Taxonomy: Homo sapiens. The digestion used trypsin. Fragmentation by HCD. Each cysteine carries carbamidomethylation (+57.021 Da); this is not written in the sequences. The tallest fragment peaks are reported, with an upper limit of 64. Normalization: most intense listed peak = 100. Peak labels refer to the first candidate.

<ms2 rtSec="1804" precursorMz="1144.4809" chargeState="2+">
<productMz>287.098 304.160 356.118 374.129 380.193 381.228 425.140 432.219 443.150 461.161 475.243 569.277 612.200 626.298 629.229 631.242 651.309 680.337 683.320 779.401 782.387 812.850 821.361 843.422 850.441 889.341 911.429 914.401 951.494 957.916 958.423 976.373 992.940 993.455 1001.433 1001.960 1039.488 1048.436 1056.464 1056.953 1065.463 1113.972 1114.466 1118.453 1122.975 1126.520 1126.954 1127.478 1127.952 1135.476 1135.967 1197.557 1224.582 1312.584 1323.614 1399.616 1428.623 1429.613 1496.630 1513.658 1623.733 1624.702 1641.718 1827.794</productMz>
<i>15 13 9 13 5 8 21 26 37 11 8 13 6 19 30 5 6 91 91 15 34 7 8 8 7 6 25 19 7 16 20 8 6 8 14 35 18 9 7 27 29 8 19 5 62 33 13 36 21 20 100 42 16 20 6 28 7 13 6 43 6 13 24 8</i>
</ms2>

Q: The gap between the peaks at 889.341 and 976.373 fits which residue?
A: Subtraction gives 87.032, which matches the residue mass of serine (S) (87.032).

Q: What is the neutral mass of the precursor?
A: The neutral mass is 2286.947 Da, from (m/z − 1.00728) × 2.

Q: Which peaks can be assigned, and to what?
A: {"304.160": "y2+", "432.219": "y3+", "569.277": "y4+", "626.298": "y5+", "683.320": "y6+", "782.387": "y7+", "911.429": "y8+", "1039.488": "y9+", "1126.520": "y10+", "1197.557": "y11+", "1312.584": "y12+", "1399.616": "y13+", "1513.658": "y14+", "1641.718": "y15+", "821.361": "y15++", "1827.794": "y16+", "914.401": "y16++", "957.916": "y17++", "1001.433": "y18++", "1065.463": "y19++", "287.098": "b2+", "374.129": "b3+", "461.161": "b4+", "889.341": "b7+", "976.373": "b8+", "1496.630": "y14-NH3+", "1624.702": "y15-NH3+", "812.850": "y15-NH3++", "1056.464": "y19-H2O++", "1056.953": "y19-NH3++", "356.118": "b3-H2O+", "443.150": "b4-H2O+", "629.229": "b5-H2O+", "1135.476": "parent-H2O++", "1135.967": "parent-NH3++", "958.423": "y17++ isotope"}

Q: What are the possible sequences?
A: (carb)-DQSSWQNSDASQEVGGHQER (99%)

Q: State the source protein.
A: 182 kDa tankyrase-1-binding protein (TNKS1BP1, Q9C0C2), residues 1044 to 1063.

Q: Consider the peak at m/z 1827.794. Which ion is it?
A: mz=1827.794; ion=y16+; description=the last 16 residues (WQNSDASQEVGGHQER), charge 1+

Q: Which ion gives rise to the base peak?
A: m/z 1135.967 is due to parent-NH3++, that is, the whole peptide after loss of ammonia.